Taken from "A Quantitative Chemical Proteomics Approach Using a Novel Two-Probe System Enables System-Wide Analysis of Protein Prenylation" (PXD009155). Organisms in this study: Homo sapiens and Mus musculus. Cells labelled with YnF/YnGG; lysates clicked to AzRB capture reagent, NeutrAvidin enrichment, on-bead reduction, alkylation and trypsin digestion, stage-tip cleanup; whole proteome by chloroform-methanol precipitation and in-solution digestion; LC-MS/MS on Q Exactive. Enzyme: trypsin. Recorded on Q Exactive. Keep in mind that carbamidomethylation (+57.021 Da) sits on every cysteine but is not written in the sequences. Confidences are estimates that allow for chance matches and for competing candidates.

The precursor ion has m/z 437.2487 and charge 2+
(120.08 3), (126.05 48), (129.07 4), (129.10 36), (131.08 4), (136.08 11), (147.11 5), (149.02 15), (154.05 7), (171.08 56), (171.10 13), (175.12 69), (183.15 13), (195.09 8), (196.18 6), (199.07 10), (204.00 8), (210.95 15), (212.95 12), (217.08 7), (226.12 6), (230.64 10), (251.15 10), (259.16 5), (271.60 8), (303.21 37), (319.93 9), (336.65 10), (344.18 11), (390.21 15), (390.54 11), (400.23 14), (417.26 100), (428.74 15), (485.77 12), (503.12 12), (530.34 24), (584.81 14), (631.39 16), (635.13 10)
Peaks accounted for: y1+ = 175.12, y2+ = 303.21, y3+ = 417.26, y4+ = 530.34, y5+ = 631.39, y3-NH3+ = 400.23, precursor-NH3++ = 428.74
Suggested sequence: QNTINKR (confidence 99%)
Formula: C35H64N14O12
Backbone bonds with an ion: 5 of 6
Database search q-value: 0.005
Species: Gallus gallus
Order not fixed by the main ion series: Q1-N2